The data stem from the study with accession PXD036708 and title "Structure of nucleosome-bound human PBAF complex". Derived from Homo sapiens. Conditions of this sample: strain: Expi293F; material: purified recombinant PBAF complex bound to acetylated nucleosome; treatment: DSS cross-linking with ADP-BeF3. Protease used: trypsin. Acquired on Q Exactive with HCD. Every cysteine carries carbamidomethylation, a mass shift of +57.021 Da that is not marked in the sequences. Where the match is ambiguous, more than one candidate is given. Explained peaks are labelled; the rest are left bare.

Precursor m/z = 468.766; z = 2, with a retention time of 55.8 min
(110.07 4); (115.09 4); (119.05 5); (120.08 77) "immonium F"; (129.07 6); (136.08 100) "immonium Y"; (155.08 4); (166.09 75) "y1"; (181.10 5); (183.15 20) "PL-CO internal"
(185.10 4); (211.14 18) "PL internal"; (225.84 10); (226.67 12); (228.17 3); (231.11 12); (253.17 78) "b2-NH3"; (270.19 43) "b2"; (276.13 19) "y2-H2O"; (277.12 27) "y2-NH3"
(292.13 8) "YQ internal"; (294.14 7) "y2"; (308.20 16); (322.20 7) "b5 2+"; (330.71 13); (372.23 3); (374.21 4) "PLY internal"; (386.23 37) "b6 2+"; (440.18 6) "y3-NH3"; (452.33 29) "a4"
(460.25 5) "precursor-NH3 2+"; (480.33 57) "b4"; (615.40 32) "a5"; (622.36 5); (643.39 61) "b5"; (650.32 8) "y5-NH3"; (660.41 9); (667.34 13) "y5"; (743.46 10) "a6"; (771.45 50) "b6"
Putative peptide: LRPLYQF (prob. 90%)
Chemical formula: C46H69N11O10 | Calculated monoisotopic mass: 935.5229 Da | Cleavages seen: 4 of 6 | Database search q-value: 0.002 | Protein's organism: Homo sapiens | Residues whose order the peaks leave open: L1-R2, P3-L4